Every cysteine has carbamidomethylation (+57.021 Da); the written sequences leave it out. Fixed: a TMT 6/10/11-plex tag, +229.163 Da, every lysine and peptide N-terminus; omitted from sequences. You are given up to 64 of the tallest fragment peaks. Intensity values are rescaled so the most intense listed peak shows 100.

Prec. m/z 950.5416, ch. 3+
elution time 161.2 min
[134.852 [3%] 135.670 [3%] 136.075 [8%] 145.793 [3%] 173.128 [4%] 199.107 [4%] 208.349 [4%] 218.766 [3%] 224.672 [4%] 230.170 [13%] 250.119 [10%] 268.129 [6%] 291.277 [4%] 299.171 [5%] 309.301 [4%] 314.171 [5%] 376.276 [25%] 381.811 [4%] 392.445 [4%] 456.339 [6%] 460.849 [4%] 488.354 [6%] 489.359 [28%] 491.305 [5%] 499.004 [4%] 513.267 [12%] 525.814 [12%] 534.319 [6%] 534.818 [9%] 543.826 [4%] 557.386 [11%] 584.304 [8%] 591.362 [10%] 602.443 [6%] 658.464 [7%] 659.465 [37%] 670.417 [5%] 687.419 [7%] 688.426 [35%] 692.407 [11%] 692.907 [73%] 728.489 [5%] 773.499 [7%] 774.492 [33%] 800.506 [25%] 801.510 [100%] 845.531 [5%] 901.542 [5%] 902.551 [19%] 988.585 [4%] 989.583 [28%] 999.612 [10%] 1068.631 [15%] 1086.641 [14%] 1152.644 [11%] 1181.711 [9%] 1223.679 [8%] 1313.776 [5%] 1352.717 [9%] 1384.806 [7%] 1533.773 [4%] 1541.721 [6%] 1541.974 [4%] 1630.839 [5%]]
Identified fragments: 376.276 [y1], 489.359 [y2], 602.443 [y3], 659.465 [y4], 774.492 [y5], 845.531 [y6], 902.551 [y7], 989.583 [y8], 1152.644 [y9], 1223.679 [y10], 1352.717 [y11], 456.339 [b2], 557.386 [b3], 688.426 [b4], 801.510 [b5], 999.612 [b7], 1086.641 [b8], 1313.776 [b10], 1384.806 [b11], 670.417 [b4-H2O], 1068.631 [b8-H2O], 1181.711 [b9-H2O], 199.107 [internal PT], 299.171 [internal INA], 314.171 [internal AIE], 513.267 [internal PTSIN], 584.304 [internal PTSINA], 136.075 [Y immonium], 230.170 [cleaved tag]
Peptide: IITMLPTSINAIEAYSGAN[Deamidated]GILK (very high, 99%)
Mods: deamidation on N19
Monoisotopic mass: 2848.6026 Da
Share of listed intensity explained: 63%
Backbone bonds with an ion: 19 of 22
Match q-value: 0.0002
Protein match: 3-hydroxyisobutyrate dehydrogenase (HIBADH, A0ABI7XB76)
Observed mass: 2848.603 Da
Residues whose order the peaks leave open: I1-I2, P6-T7, I9-N10

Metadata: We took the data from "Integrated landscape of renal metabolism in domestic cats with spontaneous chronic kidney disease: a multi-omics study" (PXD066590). Sample organism: Felis catus. Sample details: material: kidney medulla. The peptides result from digestion with trypsin. Source instrument: Orbitrap Fusion Lumos.